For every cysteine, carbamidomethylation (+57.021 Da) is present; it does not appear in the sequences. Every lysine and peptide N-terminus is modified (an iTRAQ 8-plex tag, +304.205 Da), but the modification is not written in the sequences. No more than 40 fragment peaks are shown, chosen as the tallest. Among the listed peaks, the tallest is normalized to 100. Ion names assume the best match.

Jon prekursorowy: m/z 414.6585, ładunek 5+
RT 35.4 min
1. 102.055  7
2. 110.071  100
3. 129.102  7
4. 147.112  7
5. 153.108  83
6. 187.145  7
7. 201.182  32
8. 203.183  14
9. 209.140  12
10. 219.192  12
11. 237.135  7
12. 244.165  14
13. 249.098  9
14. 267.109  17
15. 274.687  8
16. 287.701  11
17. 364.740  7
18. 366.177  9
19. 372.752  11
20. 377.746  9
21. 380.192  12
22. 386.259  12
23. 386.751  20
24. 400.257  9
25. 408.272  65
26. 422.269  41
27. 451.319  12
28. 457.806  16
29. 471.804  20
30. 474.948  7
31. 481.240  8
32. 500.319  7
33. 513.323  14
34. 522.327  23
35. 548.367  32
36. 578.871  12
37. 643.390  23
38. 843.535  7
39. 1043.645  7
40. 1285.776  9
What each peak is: {"y1 +K": 451.319, "y2 +P": 548.367, "y2++": 274.687, "b2++ +IR": 287.701, "b4++ +PT": 386.751, "b5 +A": 843.535, "b5++": 422.269, "b6++ +V": 471.804, "b7 +T": 1043.645, "b7++": 522.327, "b8++ +L": 578.871, "b9 +E": 1285.776, "b9++": 643.390, "b10+++ +H": 474.948, "b4-H2O++": 377.746, "b7-H2O++": 513.323, "int. HV-CO": 209.140, "int. HV": 237.135, "int. EH-H2O": 249.098, "int. EH": 267.109, "int. EHV": 366.177, "int. LEH": 380.192, "int. TLEH": 481.240, "Imm-E": 102.055, "Imm-H": 110.071}
Candidate: IRPTAVTLEHVPK
Assignment confidence: confident
Modifications: only the fixed ones; Chemical formula: C80[13C]14H161N25[15N]2O24; Monoisotopic mass: 2068.2618 Da; Mass error: -2.7 ppm; Share of listed intensity explained: 59%; Cleavages seen: 10 of 12; Neutral mass: 2068.256 Da

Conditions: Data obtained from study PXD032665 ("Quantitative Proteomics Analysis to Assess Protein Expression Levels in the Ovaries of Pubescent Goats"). Sample origin: Capra hircus. The sample: strain: Anhui white goat; material: ovary; itraq mix: prepubertal and pubertal ovaries. The sample was digested using trypsin. Spectrometer: Q Exactive HF.